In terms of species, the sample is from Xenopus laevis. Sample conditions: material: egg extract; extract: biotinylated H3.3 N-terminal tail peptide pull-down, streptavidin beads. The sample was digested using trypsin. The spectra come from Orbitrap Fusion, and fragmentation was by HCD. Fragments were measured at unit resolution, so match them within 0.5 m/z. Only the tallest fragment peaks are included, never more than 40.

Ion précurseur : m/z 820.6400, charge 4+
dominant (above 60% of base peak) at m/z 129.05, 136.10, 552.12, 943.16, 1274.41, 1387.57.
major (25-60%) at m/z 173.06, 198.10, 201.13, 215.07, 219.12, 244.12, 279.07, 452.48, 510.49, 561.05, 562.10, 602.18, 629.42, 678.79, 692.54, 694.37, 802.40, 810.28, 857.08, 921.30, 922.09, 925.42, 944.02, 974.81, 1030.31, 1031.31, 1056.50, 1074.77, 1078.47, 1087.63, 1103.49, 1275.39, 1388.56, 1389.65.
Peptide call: MM[Oxidation]VDKDGQVTVTNDGATILSMMDVDHQIAK
ID confidence: 60%
Other contenders: M[Oxidation]MVDKDGQVTVTNDGATILSMMDVDHQIAK (30%)
Neutral mass: 3278.531 Da
Assigned peaks (top candidate): y(1)-H2O 129.05; b(2) 279.07; y(7) 810.28; b(8) 921.30; y(8) 925.42; y(19)^2+ 1030.31; y(9) 1056.50; y(11) 1274.41; y(11) 13C 1275.39; y(12) 1387.57; y(12) 13C 1388.56